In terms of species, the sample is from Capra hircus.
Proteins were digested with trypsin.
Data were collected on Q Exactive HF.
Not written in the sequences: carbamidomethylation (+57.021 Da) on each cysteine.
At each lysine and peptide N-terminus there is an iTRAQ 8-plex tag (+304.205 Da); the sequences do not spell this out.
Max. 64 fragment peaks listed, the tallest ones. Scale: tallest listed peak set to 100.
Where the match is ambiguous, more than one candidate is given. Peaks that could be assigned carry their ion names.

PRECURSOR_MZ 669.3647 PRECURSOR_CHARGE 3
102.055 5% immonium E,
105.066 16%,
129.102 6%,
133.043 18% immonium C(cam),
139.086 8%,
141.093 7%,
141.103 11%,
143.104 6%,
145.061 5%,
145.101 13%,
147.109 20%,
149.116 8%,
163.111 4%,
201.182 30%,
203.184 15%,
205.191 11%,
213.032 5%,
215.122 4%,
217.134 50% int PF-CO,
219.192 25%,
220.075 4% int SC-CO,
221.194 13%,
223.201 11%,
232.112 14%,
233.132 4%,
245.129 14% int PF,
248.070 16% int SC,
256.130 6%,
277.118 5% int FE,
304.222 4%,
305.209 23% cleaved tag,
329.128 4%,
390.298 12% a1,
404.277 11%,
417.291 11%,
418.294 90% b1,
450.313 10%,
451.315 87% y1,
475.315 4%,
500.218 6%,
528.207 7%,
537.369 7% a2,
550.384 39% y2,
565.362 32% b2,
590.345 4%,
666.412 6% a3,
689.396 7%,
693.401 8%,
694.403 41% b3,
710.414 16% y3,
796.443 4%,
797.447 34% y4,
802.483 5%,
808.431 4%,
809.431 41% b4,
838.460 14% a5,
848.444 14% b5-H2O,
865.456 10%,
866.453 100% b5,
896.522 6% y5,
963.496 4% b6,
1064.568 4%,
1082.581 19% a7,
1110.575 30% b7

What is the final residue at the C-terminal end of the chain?
It is lysine (K).

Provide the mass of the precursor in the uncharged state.
M = (m/z − 1.00728) × 3 = 2005.072 Da.

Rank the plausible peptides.
IFEN[Deamidated]GPFVSCVK
Confidence: 99%
Competing matches: none found

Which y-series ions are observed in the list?
y1, y2, y3, y4 and y5.

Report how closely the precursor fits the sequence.
m/z calculated: 669.3674. Resulting error: -4.1 ppm.

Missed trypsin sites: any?
None were missed.